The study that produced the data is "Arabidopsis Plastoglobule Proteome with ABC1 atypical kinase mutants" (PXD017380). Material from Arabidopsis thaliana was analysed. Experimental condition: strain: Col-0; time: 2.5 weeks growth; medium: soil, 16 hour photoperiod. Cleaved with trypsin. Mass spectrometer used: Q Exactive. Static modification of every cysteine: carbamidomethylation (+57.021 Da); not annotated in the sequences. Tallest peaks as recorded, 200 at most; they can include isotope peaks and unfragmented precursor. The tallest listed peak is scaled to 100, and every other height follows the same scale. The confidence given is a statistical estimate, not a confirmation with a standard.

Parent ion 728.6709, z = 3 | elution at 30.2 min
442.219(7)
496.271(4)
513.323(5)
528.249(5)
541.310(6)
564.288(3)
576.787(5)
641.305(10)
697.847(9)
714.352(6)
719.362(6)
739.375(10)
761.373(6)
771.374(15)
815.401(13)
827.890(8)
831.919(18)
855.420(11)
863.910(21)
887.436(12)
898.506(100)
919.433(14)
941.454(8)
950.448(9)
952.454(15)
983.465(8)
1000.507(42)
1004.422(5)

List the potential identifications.
AEEQGQM[Oxidation]IESLHTSVAM[Oxidation]YK
Confidence: very strong, 99%

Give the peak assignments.
528.249 is y4; 576.787 is y10++; 641.305 is y11++; 697.847 is y12++; 714.352 is y6; 739.375 is y13-CH4SO++; 771.374 is y13++; 815.401 is y7; 863.910 is y15++; 919.433 is y16-NH3++; 952.454 is y8; 983.465 is y17-H2O++

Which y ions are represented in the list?
y4, y6, y7, y8, y10, y11, y12, y13 and y15.

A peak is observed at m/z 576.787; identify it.
The peak at m/z 576.787 belongs to y10++, i.e. the last 10 residues (SLHTSVAMYK), charge 2+.

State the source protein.
Nuclear-pore anchor (NUA, A4GSN8), residues 625 to 643; number of other genes with the same peptide: 2.

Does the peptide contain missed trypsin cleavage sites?
Count: 0.